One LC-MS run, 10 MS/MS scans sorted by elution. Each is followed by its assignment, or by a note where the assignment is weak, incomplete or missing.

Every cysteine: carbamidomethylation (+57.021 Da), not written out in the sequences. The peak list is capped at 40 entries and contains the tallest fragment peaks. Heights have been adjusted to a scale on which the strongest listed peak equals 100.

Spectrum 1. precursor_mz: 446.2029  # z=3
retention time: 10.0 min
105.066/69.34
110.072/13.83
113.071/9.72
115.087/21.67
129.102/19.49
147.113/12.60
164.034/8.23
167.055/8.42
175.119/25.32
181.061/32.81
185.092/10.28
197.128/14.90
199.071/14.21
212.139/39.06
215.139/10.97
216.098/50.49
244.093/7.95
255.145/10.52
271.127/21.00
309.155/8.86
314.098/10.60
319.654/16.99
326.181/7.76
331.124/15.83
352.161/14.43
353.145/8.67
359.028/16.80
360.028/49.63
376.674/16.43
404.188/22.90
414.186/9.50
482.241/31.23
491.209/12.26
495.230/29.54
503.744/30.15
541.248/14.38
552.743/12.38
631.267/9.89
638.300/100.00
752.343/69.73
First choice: SQDPR[Deamidated]NPHNDR
Conf.: 55%
Lower-ranked matches: SQDPRN[Deamidated]PHNDR (prob. 40%)
Positional isomers that this scan does not fully resolve.
Protein match: Transketolase (TKT, P29401)
Annotated peaks for the leading candidate: Imm-H (110.072) | y1 (175.119) | b2-NH3 (199.071) | b2 (216.098) | internal QD (244.093) | internal PR[Deamidated] (255.145) | y4++ (271.127) | b3-NH3 (314.098) | y5++ (319.654) | b3 (331.124) | y6++ (376.674) | y3 (404.188) | y8-NH3++ (495.230) | y8++ (503.744) | y4 (541.248) | y9-NH3++ (552.743) | y5 (638.300) | y6 (752.343)

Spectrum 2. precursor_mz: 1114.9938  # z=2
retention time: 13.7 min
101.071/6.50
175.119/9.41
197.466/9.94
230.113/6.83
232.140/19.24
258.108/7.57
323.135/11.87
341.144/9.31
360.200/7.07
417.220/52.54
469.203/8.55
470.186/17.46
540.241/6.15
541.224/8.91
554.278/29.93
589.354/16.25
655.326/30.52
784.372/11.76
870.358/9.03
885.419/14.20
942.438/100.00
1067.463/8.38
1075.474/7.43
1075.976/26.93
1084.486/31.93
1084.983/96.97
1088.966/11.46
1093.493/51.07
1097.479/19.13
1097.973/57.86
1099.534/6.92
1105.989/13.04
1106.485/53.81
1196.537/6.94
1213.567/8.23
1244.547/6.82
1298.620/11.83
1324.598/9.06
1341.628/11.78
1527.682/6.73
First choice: QTQEATNDQNR[Deamidated]GTETHGQGR
Conf.: 55%
Lower-ranked matches: QTQEATNDQN[Deamidated]RGTETHGQGR (prob. 35%)
Positional isomers that this scan does not fully resolve.
Protein match: Cornulin (CRNN, Q9UBG3)
Annotated peaks for the leading candidate: a1 (101.071) | y1 (175.119) | b2 (230.113) | y2 (232.140) | internal QE (258.108) | b3-NH3 (341.144) | y3 (360.200) | y4 (417.220) | b4-H2O (469.203) | b4-NH3 (470.186) | b5-H2O (540.241) | b5-NH3 (541.224) | y5 (554.278) | y6 (655.326) | y7 (784.372) | b8-H2O (870.358) | y8 (885.419) | y9 (942.438) | precursor-H2O++ (1105.989) | precursor-NH3++ (1106.485) | y11-NH3 (1196.537) | y11 (1213.567) | y12-NH3 (1324.598) | y12 (1341.628)

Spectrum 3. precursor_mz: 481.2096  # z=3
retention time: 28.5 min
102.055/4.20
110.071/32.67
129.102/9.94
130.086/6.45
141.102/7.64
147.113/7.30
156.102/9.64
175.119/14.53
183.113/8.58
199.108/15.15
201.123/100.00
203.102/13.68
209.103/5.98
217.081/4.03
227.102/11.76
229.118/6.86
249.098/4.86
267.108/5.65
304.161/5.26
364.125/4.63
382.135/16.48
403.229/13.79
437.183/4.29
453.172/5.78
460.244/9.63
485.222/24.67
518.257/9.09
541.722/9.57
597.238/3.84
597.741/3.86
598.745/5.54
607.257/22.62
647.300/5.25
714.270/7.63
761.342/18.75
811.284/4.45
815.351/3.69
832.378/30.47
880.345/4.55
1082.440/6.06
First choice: N[Deamidated]IDEHANEDVER
Conf.: 99%
Modified residues: deamidation on N1
Protein match: Ras-related protein Rab-10 (RAB10, P61026)
Order not fixed by the main ion series: N1-I2, D3-E4
Annotated peaks: Imm-E (102.055) | Imm-H (110.071) | y1 (175.119) | a2 (201.123) | internal HA (209.103) | b2 (229.118) | internal EH-H2O (249.098) | internal EH (267.108) | y2 (304.161) | internal DEH-H2O (364.125) | internal DEH (382.135) | y3 (403.229) | internal DEHA (453.172) | y8++ (485.222) | y4 (518.257) | y10-NH3++ (598.745) | y10++ (607.257) | y5 (647.300) | y6 (761.342) | y7-NH3 (815.351) | y7 (832.378)

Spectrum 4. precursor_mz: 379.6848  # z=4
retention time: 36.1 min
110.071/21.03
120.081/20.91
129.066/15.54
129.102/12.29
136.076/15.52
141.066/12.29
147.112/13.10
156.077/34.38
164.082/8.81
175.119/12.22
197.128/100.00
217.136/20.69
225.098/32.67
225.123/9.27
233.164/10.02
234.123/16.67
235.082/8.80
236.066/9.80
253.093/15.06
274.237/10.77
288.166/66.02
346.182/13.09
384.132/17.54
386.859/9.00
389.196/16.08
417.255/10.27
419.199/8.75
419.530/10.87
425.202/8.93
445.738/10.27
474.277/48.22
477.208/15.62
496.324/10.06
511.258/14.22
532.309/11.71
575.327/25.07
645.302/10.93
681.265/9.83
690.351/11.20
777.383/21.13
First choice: ELN[Deamidated]HMLSDTGNRK
Conf.: 99%
Modified residues: deamidation on N3
Protein match: Protein S100-A16 (S100A16, Q96FQ6)
Order not fixed by the main ion series: E1-L2, N11-R12
Annotated peaks: Imm-H (110.071) | y1-H2O (129.102) | y1 (147.112) | b2-H2O (225.123) | y5++ (288.166) | internal N[Deamidated]HM (384.132) | y10+++ (386.859) | y7++ (389.196) | y3 (417.255) | y11+++ (425.202) | y8++ (445.738) | y4 (474.277) | b4-H2O (477.208) | y9++ (511.258) | y5 (575.327) | y6 (690.351) | y7 (777.383)

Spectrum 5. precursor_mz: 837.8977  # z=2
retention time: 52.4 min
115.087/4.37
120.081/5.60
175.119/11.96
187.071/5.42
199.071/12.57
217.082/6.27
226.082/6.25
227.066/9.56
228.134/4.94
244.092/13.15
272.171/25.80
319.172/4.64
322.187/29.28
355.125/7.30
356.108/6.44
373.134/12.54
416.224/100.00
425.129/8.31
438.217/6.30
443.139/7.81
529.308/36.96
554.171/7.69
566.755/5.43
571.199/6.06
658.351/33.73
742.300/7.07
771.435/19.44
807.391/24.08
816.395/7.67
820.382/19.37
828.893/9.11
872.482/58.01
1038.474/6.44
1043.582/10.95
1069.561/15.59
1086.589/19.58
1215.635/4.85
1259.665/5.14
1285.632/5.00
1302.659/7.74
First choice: QDESEGR[Deamidated]TIELPSGR
Conf.: 99%
Modified residues: citrullination on R7
Protein match: Zinc finger protein 185 (ZNF185, O15231)
Order not fixed by the main ion series: Q1-D2, G6-R7, S13-G14
Annotated peaks: y1 (175.119) | internal EG (187.071) | internal ES-H2O (199.071) | internal ES (217.082) | b2-H2O (226.082) | b2-NH3 (227.066) | b2 (244.092) | y3 (319.172) | b3-H2O (355.125) | b3-NH3 (356.108) | b3 (373.134) | y4 (416.224) | b4-NH3 (443.139) | y5 (529.308) | b5-H2O (571.199) | y6 (658.351) | y7 (771.435) | precursor-H2O++ (828.893) | y8 (872.482) | y10-NH3 (1069.561) | y10 (1086.589) | y11 (1215.635) | y12-NH3 (1285.632) | y12 (1302.659)

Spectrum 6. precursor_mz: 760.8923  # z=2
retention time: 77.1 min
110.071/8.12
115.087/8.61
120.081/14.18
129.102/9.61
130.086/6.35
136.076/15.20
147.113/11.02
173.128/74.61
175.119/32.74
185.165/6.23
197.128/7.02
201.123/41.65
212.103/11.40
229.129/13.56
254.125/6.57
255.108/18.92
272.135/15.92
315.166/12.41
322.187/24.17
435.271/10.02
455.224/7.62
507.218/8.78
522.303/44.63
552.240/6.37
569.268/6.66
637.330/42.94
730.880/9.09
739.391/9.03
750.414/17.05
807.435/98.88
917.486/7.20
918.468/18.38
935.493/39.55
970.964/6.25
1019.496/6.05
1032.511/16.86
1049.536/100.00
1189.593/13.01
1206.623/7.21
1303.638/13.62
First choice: SLNR[Deamidated]NQGLDSLFR
Conf.: 99%
Modified residues: citrullination on R4
Protein match: Sciellin (SCEL, O95171)
Order not fixed by the main ion series: S1-L2
Annotated peaks: Imm-F (120.081) | a2 (173.128) | y1 (175.119) | b2 (201.123) | internal NR[Deamidated] (272.135) | b3 (315.166) | y2 (322.187) | y3 (435.271) | b4-NH3 (455.224) | y4 (522.303) | b5-NH3 (569.268) | y5 (637.330) | y6 (750.414) | y7 (807.435) | y8-H2O (917.486) | y8-NH3 (918.468) | y8 (935.493) | y9-NH3 (1032.511) | y9 (1049.536) | y10-NH3 (1189.593) | y10 (1206.623) | y11-NH3 (1303.638)

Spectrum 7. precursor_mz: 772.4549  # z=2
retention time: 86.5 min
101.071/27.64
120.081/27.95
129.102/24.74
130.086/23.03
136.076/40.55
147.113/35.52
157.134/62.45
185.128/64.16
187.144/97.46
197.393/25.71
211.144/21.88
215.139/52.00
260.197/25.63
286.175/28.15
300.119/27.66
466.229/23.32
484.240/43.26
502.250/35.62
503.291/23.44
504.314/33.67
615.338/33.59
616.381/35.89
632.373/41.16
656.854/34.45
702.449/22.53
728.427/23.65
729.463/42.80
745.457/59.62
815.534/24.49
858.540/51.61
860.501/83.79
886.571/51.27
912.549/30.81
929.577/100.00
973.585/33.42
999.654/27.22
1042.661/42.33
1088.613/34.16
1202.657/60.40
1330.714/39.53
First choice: ALTSEIALLQ[Deamidated]SRLK
Conf.: 95%
Modified residues: deamidation on Q10
Protein match: Dolichyl-diphosphooligosaccharide--protein glycosyltransferase subunit 1 (RPN1, P04843)
Order not fixed by the main ion series: A1-L2, S4-E5, Q10-R12
Annotated peaks: y1-H2O (129.102) | y1-NH3 (130.086) | y1 (147.113) | a2 (157.134) | b2 (185.128) | internal LT-CO (187.144) | internal LT (215.139) | y2 (260.197) | b3 (286.175) | b5-H2O (484.240) | b5 (502.250) | b6 (615.338) | y5 (632.373) | y6-NH3 (728.427) | y6 (745.457) | y7 (858.540) | y8 (929.577) | y9 (1042.661)

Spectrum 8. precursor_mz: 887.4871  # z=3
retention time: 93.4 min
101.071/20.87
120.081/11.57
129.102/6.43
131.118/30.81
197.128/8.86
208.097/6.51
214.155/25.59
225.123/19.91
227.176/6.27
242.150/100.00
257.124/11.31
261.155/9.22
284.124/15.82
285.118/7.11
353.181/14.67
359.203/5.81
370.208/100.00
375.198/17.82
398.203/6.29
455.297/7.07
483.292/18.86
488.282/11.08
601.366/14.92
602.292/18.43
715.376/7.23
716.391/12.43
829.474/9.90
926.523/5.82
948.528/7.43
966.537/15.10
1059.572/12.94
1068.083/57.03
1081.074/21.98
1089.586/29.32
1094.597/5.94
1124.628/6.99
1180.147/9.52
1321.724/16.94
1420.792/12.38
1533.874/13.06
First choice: LQQLPADFGR[Deamidated]LVNLQHLDLLNNK
Conf.: 90%
Lower-ranked matches: LQQLPADFGRLVN[Deamidated]LQHLDLLNNK (prob. 5%)
Positional isomers that this scan does not fully resolve.
Modified residues: citrullination on R10
Protein match: Leucine-rich repeat-containing protein 59 (LRRC59, Q96AG4)
Order not fixed by the main ion series: L1-Q2, P5-R10, N13-L14, N22-K23
Annotated peaks for the leading candidate: Imm-Q (101.071) | Imm-F (120.081) | y1-H2O (129.102) | a2 (214.155) | b2-NH3 (225.123) | internal LL (227.176) | b2 (242.150) | internal QQ (257.124) | y2 (261.155) | internal PAD (284.124) | b3-NH3 (353.181) | b3 (370.208) | y3 (375.198) | a4 (455.297) | b4 (483.292) | y4 (488.282) | y5 (601.366) | y6 (716.391) | y7 (829.474) | y8-H2O (948.528) | y8 (966.537) | y19-NH3++ (1081.074) | y19++ (1089.586) | y9 (1094.597) | y11 (1321.724) | y12 (1420.792) | y13 (1533.874)

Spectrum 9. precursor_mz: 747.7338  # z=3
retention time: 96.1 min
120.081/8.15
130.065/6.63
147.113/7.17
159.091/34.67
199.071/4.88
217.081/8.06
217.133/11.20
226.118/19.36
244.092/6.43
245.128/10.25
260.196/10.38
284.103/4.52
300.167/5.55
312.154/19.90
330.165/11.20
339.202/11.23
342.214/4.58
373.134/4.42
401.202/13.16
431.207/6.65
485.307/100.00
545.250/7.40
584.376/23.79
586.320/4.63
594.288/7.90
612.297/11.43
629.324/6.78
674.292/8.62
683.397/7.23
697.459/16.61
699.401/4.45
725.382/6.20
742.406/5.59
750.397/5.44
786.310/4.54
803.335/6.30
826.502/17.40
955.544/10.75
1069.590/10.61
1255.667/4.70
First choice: DTIAR[Deamidated]ALPFWNEEIVPQIK
Conf.: 99%
Modified residues: citrullination on R5
Order not fixed by the main ion series: D1-T2, R5-A6, P8-F9, P16-Q17
Annotated peaks: Imm-F (120.081) | y1 (147.113) | Imm-W (159.091) | b2-H2O (199.071) | b2 (217.081) | internal PF-CO (217.133) | internal PQ (226.118) | internal NE (244.092) | internal PF (245.128) | y2 (260.196) | internal AR[Deamidated]A (300.167) | b3-H2O (312.154) | b3 (330.165) | internal PQI (339.202) | internal IAR[Deamidated] (342.214) | internal NEE (373.134) | b4 (401.202) | internal PFW (431.207) | y4 (485.307) | internal PFWN (545.250) | y5 (584.376) | b6-NH3 (612.297) | b6 (629.324) | internal PFWNE (674.292) | y6 (697.459) | b7-NH3 (725.382) | b7 (742.406) | y12++ (750.397) | internal PFWNEE (803.335) | y7 (826.502) | y8 (955.544) | y9 (1069.590) | y10 (1255.667)

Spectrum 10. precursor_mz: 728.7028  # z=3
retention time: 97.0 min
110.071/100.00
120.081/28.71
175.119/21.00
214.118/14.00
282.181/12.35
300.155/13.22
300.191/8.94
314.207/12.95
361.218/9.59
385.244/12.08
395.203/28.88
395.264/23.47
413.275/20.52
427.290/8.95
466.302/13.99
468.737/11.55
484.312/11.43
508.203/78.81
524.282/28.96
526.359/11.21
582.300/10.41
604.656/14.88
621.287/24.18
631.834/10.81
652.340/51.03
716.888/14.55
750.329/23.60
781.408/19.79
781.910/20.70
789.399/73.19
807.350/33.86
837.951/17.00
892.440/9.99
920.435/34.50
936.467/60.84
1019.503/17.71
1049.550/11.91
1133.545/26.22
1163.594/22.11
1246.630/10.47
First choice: LEEHLEGIVNIFHQYSVR via the M+1 peak
Conf.: 90%
Modified residues: none
Protein match: Protein S100-A12 (S100A12, P80511)
Order not fixed by the main ion series: L1-E3, G7-I8, S16-V17
Annotated peaks: Imm-H (110.071) | Imm-F (120.081) | y1 (175.119) | internal VN (214.118) | internal LEG (300.155) | y3 (361.218) | y6++ (395.203) | y7++ (468.737) | y4 (524.282) | y9++ (582.300) | y15+++ (604.656) | y10++ (631.834) | y5 (652.340) | y12++ (716.888) | y13++ (781.408) | y13++ iso1 (781.910) | y6 (789.399) | y14++ (837.951) | y7 (936.467) | y8 (1049.550) | y9 (1163.594)

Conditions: Sample: Homo sapiens. The sample: material: saliva; clinical group: healthy; fraction: 7. Protein cleavage by trypsin. Fragmentation = HCD.